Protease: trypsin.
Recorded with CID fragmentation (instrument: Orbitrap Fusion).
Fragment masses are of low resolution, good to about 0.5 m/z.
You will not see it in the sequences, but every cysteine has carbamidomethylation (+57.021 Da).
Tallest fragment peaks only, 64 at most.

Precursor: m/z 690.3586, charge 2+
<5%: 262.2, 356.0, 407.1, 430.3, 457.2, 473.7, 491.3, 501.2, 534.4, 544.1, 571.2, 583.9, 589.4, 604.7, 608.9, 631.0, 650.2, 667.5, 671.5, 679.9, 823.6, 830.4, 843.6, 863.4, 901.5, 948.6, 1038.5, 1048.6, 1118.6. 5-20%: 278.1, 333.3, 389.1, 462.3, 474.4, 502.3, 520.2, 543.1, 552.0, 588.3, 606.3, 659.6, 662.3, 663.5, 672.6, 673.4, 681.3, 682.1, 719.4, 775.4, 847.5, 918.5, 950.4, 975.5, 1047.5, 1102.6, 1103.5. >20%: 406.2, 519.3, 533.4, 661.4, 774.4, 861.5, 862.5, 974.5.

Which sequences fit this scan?
* YNQISLQAEASR (prob. 99%)

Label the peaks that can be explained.
- 262.2: y2
- 278.1: b2
- 333.3: y3
- 389.1: b3-17
- 406.2: b3
- 407.1: b3 isotope
- 462.3: y4
- 491.3: a4
- 501.2: b4-18
- 502.3: b4-17
- 519.3: b4
- 520.2: b4 isotope
- 533.4: y5
- 534.4: y5 isotope
- 552.0: y10^2+
- 588.3: b5-18
- 606.3: b5
- 608.9: y11^2+
- 661.4: y6
- 662.3: y6 isotope
- 681.3: prec-18^2+
- 719.4: b6
- 774.4: y7
- 775.4: y7 isotope
- 830.4: b7-17
- 847.5: b7
- 861.5: y8
- 862.5: y8 isotope
- 901.5: b8-17
- 918.5: b8
- 974.5: y9
- 975.5: y9 isotope
- 1047.5: b9
- 1048.6: b9 isotope
- 1102.6: y10
- 1103.5: y10 isotope
- 1118.6: b10

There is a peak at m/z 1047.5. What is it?
Ion b9 is the peak at m/z 1047.5: the first 9 residues (YNQISLQAE), charge 1+.